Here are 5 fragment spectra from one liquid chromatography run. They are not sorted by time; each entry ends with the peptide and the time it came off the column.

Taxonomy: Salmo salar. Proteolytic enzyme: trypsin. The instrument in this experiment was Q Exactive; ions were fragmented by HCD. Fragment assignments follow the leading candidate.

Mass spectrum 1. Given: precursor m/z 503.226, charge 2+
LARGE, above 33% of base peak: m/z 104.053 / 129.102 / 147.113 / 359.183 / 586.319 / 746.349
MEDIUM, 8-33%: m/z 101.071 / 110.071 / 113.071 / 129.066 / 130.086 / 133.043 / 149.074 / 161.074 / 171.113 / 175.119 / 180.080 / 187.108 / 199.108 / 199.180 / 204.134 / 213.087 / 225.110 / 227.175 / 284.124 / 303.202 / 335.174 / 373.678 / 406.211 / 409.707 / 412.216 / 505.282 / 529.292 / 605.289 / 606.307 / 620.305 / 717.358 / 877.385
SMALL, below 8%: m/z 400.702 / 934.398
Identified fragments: 101.071 a2+, 104.053 immonium M, 129.066 b2+, 129.102 y1-H2O+, 130.086 y1-NH3+, 133.043 immonium C(cam), 147.113 y1+, 284.124 int GPE, 303.202 y3+, 373.678 y7++, 529.292 y5+, 586.319 y6+, 746.349 y7+, 877.385 y8+
Proposed peptide: AGMC(+57.02)GPEGVK
Assignment confidence: 0.99
Competing matches: none found
Eluted at 16.1 min

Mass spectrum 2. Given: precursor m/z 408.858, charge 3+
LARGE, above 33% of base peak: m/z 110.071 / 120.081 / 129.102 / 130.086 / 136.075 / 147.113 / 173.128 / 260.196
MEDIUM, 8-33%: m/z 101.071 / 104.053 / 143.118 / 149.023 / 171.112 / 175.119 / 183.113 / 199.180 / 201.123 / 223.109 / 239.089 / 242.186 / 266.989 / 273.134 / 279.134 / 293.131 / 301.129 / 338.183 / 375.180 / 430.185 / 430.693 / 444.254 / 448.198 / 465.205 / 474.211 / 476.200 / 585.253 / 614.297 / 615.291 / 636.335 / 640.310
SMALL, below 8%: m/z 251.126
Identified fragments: 101.071 immonium Q, 104.053 immonium M, 110.071 immonium H, 120.081 immonium F, 129.102 y1-H2O+, 130.086 y1-NH3+, 136.075 immonium Y, 147.113 y1+, 273.134 a2+, 293.131 b4++, 301.129 b2+, 430.185 b3-H2O+, 430.693 b6++, 448.198 b3+, 465.205 b7-H2O++, 474.211 b7++, 585.253 b4+, 640.310 y5+
Proposed peptide: HYFHFQSMK
Assignment confidence: 0.99
Competing matches: none found
Eluted at 23.9 min

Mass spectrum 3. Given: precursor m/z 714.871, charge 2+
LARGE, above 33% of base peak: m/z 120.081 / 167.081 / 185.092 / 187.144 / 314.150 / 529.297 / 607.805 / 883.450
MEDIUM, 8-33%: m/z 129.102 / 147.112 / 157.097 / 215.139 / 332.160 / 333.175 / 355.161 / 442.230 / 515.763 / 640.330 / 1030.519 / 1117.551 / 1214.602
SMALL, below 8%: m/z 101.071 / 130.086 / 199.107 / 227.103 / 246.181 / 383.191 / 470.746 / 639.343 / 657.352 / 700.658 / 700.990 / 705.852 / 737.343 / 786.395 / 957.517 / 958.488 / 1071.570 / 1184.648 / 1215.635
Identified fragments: 101.071 immonium Q, 120.081 immonium F, 129.102 y1-H2O+, 130.086 y1-NH3+, 147.112 y1+, 157.097 int VG, 167.081 int PS-H2O, 185.092 int PS, 187.144 a2+, 199.107 int PE-CO, 215.139 b2+, 227.103 int PE, 314.150 int PSF-H2O, 332.160 int PSF, 333.175 y3+, 355.161 int PEQ, 383.191 int PVGE, 442.230 y8++, 515.763 y9++, 529.297 y5+, 607.805 y11++, 639.343 y6-H2O+, 640.330 y6-NH3+, 657.352 y6+, 786.395 y7+, 883.450 y8+, 1030.519 y9+, 1117.551 y10+, 1214.602 y11+
Proposed peptide: TLPSFPEQPVGEK
Assignment confidence: 0.99
Competing matches: none found
Eluted at 33.4 min

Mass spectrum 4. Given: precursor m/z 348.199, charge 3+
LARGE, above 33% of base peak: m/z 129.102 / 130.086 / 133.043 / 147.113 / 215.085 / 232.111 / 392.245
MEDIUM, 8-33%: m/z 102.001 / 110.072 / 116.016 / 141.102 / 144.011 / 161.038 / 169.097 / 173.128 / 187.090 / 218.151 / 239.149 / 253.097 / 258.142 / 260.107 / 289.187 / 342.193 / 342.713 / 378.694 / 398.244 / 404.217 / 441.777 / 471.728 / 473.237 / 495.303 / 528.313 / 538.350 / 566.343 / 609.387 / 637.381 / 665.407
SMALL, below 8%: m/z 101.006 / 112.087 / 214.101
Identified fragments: 112.087 immonium R-NH3, 129.102 y1-H2O+, 130.086 y1-NH3+, 133.043 a1+, 141.102 int PA-CO, 147.113 y1+, 169.097 int PA, 218.151 y2+, 232.111 a2+, 258.142 b4++, 260.107 b2+, 289.187 y3+, 342.193 p-H2O+++, 342.713 y7++, 392.245 y8++, 404.217 b8-H2O++, 441.777 y9++, 528.313 y6+
Proposed peptide: C(+57.02)VVRPAAAAK
Assignment confidence: 0.99
Competing matches: none found
Eluted at 11.2 min

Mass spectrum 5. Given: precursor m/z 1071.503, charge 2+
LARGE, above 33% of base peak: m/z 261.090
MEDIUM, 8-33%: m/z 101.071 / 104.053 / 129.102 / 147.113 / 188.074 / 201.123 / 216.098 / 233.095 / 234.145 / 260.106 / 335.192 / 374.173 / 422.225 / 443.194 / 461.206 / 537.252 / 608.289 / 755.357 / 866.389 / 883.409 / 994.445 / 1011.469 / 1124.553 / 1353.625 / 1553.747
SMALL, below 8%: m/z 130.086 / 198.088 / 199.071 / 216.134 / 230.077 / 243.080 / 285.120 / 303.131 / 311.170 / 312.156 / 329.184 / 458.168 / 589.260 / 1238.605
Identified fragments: 101.071 immonium Q, 104.053 immonium M, 129.102 y1-H2O+, 130.086 y1-NH3+, 147.113 y1+, 198.088 int SQ-H2O, 201.123 int LS, 216.098 int SQ, 216.134 y2-H2O+, 230.077 int DN, 233.095 a2+, 234.145 y2+, 243.080 b2-H2O+, 261.090 b2+, 285.120 int SQS-H2O, 303.131 int SQS, 311.170 int LSQ-H2O, 329.184 int LSQ, 335.192 y3+, 374.173 b3+, 422.225 y4+, 443.194 b4-H2O+, 461.206 b4+, 537.252 y5+, 589.260 b5+, 608.289 y6+, 755.357 y7+, 866.389 y8-NH3+, 883.409 y8+, 994.445 y9-NH3+, 1011.469 y9+, 1124.553 y10+, 1238.605 y11+, 1353.625 y12+, 1553.747 y14+
Proposed peptide: MQ(+0.98)LSQSLDNLQQFADSTSK
Assignment confidence: 0.95
Competing matches: none found
Eluted at 47.9 min